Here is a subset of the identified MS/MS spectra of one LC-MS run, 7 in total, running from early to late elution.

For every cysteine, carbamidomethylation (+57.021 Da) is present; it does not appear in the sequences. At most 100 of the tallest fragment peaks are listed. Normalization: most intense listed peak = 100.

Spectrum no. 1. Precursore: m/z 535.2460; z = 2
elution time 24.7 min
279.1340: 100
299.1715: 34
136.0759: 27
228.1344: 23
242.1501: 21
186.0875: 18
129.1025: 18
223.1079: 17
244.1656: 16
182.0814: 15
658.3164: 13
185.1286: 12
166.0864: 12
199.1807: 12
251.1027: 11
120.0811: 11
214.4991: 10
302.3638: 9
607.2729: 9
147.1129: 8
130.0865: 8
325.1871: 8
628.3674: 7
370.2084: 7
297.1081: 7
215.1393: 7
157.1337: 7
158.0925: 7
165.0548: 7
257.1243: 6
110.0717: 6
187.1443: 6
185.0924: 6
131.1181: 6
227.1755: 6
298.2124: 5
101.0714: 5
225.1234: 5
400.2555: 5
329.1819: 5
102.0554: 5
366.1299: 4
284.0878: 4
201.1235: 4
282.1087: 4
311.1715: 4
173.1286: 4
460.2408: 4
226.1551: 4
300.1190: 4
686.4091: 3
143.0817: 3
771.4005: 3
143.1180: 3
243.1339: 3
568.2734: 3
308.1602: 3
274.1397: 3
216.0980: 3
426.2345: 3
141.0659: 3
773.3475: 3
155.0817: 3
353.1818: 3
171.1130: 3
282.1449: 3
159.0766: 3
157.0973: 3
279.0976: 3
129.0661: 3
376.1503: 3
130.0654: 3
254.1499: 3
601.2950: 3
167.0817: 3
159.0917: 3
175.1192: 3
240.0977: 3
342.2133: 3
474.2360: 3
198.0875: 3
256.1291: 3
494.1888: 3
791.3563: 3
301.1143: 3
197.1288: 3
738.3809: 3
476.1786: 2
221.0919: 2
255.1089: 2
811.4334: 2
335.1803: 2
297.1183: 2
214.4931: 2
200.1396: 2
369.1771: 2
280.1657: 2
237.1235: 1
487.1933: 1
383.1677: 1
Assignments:
y1 182.0814
y2 279.1340
b2 242.1501
b3 329.1819
b5 607.2729
b7 791.3563
b2-NH3 225.1234
b3-H2O 311.1715
b4-H2O 474.2360
b7-H2O 773.3475
DPS-H2O internal 282.1087
PSP internal 282.1449
DPS internal 300.1190
SYD internal 366.1299
YDP internal 376.1503
QSYD internal 494.1888
Q immonium 101.0714
Y immonium 136.0759
Interpretation: IQSYDPSPY
P(correct): 98%
Modifications: none

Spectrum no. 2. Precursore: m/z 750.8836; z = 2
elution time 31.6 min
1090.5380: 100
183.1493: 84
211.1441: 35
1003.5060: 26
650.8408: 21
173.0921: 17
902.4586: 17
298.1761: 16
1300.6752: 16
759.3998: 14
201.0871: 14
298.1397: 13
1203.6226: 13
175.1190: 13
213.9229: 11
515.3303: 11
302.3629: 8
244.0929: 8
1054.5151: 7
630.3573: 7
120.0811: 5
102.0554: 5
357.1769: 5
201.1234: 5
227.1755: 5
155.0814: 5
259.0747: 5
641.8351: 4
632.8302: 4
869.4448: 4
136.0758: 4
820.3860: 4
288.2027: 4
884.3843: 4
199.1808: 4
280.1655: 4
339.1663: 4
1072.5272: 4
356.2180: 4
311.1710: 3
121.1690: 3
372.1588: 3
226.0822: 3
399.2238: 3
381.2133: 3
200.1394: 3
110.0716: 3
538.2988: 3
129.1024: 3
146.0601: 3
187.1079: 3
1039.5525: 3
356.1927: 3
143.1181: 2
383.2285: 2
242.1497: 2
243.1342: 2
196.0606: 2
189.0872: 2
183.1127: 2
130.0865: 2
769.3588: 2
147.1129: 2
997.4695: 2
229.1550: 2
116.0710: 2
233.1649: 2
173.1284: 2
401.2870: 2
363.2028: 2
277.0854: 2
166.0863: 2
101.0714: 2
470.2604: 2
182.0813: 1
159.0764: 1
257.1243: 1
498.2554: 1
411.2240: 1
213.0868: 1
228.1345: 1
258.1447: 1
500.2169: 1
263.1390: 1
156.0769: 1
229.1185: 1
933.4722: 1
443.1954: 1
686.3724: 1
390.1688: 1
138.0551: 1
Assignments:
y1 175.1190
y2 288.2027
y3 401.2870
y4 515.3303
y5 630.3573
y6 759.3998
y7 902.4586
y8 1003.5060
y9 1090.5380
y10 1203.6226
y11 1300.6752
y11++ 650.8408
b2 201.0871
b3 298.1397
b4 411.2240
b5 498.2554
y9-H2O 1072.5272
y11-H2O++ 641.8351
a2 173.0921
a4 383.2285
a5 470.2604
IS-CO internal 173.1284
IS-H2O internal 183.1127
PI-CO internal 183.1493
ST internal 189.0872
LI-CO internal 199.1808
NL-CO internal 200.1394
IS internal 201.1234
PI internal 211.1441
LI internal 227.1755
NL internal 228.1345
PIS-H2O internal 280.1655
PIS internal 298.1761
PIST internal 399.2238
E immonium 102.0554
Interpretation: AEPISTE(+14.02)EDNLIR
P(correct): 90%
Modifications: methylation on E7

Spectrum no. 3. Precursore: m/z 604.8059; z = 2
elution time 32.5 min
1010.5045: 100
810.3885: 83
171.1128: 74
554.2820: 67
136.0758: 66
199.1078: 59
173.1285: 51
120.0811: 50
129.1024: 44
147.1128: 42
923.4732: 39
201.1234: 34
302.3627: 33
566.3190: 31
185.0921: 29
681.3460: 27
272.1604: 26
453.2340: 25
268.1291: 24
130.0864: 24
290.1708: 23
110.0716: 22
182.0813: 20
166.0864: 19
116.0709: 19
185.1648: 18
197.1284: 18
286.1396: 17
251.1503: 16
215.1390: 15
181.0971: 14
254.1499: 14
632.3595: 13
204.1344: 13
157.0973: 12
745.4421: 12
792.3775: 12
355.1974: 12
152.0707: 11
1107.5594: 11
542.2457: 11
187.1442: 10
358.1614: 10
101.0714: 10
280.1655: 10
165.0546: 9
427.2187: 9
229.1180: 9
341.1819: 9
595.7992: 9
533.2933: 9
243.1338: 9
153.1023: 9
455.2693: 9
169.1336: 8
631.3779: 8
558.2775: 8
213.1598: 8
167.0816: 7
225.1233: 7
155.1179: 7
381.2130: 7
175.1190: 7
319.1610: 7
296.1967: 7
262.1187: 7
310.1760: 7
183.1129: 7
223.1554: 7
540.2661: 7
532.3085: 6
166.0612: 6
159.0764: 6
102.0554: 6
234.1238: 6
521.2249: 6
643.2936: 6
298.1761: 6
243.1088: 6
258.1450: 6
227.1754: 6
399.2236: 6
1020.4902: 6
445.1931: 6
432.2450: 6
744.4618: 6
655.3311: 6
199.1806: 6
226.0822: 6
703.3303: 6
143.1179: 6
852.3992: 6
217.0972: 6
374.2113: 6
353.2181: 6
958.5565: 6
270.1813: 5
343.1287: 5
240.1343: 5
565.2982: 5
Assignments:
y1 147.1128
y2 290.1708
y3 453.2340
y4 566.3190
y5 681.3460
y6 810.3885
y7 923.4732
y8 1010.5045
y9 1107.5594
y9++ 554.2820
b2 199.1078
b3 286.1396
b4 399.2236
b6 643.2936
y1-H2O 129.1024
y1-NH3 130.0864
y2-H2O 272.1604
y6-H2O 792.3775
b2-H2O 181.0971
b3-H2O 268.1291
b4-H2O 381.2130
a2 171.1128
a3 258.1450
parent-H2O++ 595.7992
PS-CO internal 157.0973
PS-H2O internal 167.0816
SI-CO internal 173.1285
SI-H2O internal 183.1129
PS internal 185.0921
SI internal 201.1234
IE-CO internal 215.1390
IE-H2O internal 225.1233
DL internal 229.1180
IE internal 243.1338
PSI-H2O internal 280.1655
PSI internal 298.1761
IED internal 358.1614
PSIE internal 427.2187
SIED internal 445.1931
EDLY internal 521.2249
PSIED internal 542.2457
PSIEDL internal 655.3311
E immonium 102.0554
Y immonium 136.0758
Interpretation: TPSIEDLYE(+14.02)K
P(correct): 90%
Modifications: methylation on E9

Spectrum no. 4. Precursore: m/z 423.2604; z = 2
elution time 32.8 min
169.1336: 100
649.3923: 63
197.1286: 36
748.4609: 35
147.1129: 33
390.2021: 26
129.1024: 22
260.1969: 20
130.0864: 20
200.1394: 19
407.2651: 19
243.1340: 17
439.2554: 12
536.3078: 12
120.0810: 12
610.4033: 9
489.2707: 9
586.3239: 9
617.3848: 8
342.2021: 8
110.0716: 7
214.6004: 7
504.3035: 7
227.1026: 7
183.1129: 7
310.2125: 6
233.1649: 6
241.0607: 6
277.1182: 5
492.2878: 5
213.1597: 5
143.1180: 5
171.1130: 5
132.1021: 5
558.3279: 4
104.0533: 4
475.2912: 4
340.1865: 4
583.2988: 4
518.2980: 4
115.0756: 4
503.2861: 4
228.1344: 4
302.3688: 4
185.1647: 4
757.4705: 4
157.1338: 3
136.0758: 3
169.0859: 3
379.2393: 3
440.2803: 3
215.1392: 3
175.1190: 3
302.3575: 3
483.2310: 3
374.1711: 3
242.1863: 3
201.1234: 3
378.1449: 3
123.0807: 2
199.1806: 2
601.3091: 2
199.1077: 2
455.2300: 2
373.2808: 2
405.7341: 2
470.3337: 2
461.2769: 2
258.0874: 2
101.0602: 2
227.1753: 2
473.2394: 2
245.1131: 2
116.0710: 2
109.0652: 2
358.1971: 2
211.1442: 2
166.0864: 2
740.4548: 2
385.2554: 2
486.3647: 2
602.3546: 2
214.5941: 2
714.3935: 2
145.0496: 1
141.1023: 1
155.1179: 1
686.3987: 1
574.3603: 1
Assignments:
y1 147.1129
y2 260.1969
y3 407.2651
y4 536.3078
y5 649.3923
y6 748.4609
b2 197.1286
b3 310.2125
b4 439.2554
b5 586.3239
y1-H2O 129.1024
y1-NH3 130.0864
y2-H2O 242.1863
y4-H2O 518.2980
a2 169.1336
a5 558.3279
VI-CO internal 185.1647
VI internal 213.1597
IE-CO internal 215.1392
IE internal 243.1340
EF internal 277.1182
VIE internal 342.2021
IEF internal 390.2021
VIEF internal 489.2707
IEFI internal 503.2861
F immonium 120.0810
Interpretation: PVIEFIK
P(correct): 99%
Modifications: none

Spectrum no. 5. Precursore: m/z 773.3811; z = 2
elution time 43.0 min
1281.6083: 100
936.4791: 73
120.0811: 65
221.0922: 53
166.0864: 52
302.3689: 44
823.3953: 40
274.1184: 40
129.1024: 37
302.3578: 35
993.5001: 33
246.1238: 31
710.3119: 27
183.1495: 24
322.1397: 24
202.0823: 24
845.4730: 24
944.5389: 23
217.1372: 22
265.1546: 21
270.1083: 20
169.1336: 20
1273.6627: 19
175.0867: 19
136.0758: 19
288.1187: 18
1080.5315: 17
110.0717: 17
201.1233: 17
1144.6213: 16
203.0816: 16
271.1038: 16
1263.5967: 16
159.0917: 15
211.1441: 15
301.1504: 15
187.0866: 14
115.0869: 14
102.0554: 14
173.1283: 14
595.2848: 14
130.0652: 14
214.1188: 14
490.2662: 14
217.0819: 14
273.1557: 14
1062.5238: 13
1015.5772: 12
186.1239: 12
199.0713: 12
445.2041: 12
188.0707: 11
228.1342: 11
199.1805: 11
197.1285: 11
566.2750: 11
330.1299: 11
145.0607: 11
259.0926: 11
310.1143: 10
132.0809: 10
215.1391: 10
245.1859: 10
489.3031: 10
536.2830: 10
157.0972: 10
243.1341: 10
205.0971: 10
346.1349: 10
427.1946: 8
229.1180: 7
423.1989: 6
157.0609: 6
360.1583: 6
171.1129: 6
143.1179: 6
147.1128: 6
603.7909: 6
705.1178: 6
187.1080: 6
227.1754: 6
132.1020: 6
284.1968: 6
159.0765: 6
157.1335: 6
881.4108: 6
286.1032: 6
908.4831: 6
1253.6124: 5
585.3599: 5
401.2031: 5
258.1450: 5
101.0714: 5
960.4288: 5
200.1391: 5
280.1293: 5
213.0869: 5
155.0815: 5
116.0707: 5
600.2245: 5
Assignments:
y1 166.0864
y2 265.1546
b2 217.0819
b3 288.1187
b4 401.2031
b6 595.2848
b7 710.3119
b8 823.3953
b9 936.4791
b10 993.5001
b11 1080.5315
b14 1281.6083
b2-H2O 199.0713
b3-H2O 270.1083
b11-H2O 1062.5238
b13-H2O++ 603.7909
b14-H2O 1263.5967
a9 908.4831
a14 1253.6124
SGG internal 202.0823
GGV internal 214.1188
LGS internal 258.1450
LLG internal 284.1968
SGGV internal 301.1504
GHD internal 310.1143
IGHD internal 423.1989
H immonium 110.0717
F immonium 120.0811
Interpretation: DTAIGHDLLGSSGGVF
P(correct): 99%
Modifications: none

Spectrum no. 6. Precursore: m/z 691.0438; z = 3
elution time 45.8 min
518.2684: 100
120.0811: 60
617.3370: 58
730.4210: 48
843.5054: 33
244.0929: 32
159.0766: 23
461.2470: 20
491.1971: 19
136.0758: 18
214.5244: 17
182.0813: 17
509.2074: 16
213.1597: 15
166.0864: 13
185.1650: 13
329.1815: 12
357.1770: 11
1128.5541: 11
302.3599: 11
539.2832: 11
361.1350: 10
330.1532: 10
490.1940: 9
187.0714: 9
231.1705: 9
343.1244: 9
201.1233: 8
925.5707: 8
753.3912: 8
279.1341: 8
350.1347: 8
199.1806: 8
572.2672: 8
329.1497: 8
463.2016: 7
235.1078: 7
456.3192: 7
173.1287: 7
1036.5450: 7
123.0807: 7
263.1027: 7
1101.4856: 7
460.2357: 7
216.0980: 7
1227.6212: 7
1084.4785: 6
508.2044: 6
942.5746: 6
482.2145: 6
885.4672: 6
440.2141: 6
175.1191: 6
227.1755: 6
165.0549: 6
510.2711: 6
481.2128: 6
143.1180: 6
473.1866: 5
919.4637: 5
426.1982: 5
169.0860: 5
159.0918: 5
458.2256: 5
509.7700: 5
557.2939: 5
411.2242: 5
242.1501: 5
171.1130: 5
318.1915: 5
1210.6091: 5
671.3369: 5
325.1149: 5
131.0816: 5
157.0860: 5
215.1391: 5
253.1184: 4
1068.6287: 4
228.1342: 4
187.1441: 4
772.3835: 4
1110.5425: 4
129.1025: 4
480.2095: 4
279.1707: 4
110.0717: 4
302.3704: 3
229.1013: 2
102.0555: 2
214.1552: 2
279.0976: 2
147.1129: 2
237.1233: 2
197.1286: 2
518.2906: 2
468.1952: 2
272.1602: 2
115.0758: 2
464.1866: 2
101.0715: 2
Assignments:
y1 175.1191
y4 461.2470
y5 518.2684
y6 617.3370
y7 730.4210
y8 843.5054
y9 942.5746
b2 187.0714
b3 244.0929
b4 357.1770
b5 458.2256
b6 557.2939
b8 772.3835
b9 885.4672
b11 1128.5541
b12 1227.6212
b5-H2O 440.2141
b6-H2O 539.2832
b11-H2O 1110.5425
a2 159.0766
a3 216.0980
a4 329.1815
GL-CO internal 143.1180
GL internal 171.1130
TV-CO internal 173.1287
VI-CO internal 185.1650
LT-CO internal 187.1441
LT-H2O internal 197.1286
IL-CO internal 199.1806
TV internal 201.1233
VI internal 213.1597
QI-CO internal 214.1552
LT internal 215.1391
IL internal 227.1755
IN internal 228.1342
QI internal 242.1501
GLT internal 272.1602
Q immonium 101.0715
E immonium 102.0555
Interpretation: DAGLTVSQINEVILVGGQTR via the M+1 peak
P(correct): 99%
Modifications: none

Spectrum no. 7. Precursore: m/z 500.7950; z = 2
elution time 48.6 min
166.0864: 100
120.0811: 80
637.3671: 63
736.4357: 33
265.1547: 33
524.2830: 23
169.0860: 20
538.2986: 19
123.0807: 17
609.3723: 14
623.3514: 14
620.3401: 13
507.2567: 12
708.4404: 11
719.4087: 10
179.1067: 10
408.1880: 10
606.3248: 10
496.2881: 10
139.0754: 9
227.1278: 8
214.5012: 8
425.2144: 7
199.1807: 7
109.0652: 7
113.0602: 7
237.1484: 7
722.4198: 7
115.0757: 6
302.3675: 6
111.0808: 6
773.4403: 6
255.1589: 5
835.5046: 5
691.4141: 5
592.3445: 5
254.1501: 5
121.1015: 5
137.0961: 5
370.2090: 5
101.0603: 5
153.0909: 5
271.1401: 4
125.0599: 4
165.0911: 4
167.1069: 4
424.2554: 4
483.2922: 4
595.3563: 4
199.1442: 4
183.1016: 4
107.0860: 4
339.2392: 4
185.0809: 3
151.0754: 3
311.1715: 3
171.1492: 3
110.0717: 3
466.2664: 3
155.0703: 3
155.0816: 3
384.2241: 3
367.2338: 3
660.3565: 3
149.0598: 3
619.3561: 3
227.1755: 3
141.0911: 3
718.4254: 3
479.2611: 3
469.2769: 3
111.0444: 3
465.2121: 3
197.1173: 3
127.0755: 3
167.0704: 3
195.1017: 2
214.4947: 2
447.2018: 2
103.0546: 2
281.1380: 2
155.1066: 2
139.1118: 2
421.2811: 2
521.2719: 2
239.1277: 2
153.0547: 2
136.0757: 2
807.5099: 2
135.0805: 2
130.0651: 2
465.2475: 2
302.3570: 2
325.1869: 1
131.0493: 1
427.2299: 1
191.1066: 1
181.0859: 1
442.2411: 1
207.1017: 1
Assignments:
y1 166.0864
y2 265.1547
b4 367.2338
b5 424.2554
b6 538.2986
b7 637.3671
b8 736.4357
b9 835.5046
b6-NH3 521.2719
b7-H2O 619.3561
b7-NH3 620.3401
b8-H2O 718.4254
b8-NH3 719.4087
a4 339.2392
a7 609.3723
a8 708.4404
a9 807.5099
PG internal 155.0816
VV-CO internal 171.1492
VV internal 199.1442
PGV internal 254.1501
VGN internal 271.1401
PGVG internal 311.1715
VGNV internal 370.2090
PGVGN internal 425.2144
PGVGNV internal 524.2830
F immonium 120.0811
Interpretation: LPGVGNVVVF
P(correct): 99%
Modifications: none

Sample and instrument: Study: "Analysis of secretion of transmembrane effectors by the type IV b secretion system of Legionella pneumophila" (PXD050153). The analysed material came from Legionella pneumophila. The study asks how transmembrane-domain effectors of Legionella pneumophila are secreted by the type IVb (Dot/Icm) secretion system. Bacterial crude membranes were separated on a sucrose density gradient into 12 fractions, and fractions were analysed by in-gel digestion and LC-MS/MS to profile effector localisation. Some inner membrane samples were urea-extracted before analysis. Enzyme used for proteolysis: trypsin. Spectra were recorded on Q Exactive using HCD fragmentation.